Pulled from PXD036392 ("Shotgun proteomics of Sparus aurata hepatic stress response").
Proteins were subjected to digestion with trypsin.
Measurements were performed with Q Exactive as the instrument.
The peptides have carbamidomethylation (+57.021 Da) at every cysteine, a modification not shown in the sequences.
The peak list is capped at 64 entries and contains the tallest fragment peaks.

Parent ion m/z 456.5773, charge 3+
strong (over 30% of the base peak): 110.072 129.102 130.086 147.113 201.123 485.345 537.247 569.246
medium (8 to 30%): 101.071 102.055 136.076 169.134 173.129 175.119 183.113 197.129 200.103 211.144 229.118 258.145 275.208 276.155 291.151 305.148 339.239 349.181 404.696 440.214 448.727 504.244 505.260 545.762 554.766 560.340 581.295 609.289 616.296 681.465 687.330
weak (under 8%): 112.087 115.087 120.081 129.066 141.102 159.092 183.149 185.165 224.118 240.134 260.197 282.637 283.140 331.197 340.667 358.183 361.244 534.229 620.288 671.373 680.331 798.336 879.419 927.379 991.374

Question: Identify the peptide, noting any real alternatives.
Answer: WREHAQAQTLK
Reliability: near certain

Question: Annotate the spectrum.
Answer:
- Imm-Q, 101.071
- Imm-E, 102.055
- Imm-H, 110.072
- Imm-R-NH3, 112.087
- y1-H2O, 129.102
- y1-NH3, 130.086
- y1, 147.113
- Imm-W, 159.092
- y2, 260.197
- b4^2+, 305.148
- b5^2+, 340.667
- y3, 361.244
- b6^2+, 404.696
- b7^2+, 440.214
- b8^2+, 504.244
- b9-H2O^2+, 545.762
- b9^2+, 554.766
- y5, 560.340
- a4, 581.295
- b4, 609.289
- y6-NH3, 671.373
- b5, 680.331
- b7, 879.419
Probable second peptide in the scan: KEETQAPVPLKK/3 at m/z 456.60, with b2 258.145, y2 275.208, y4 485.345, b5 616.296, y6 681.465, b6 687.330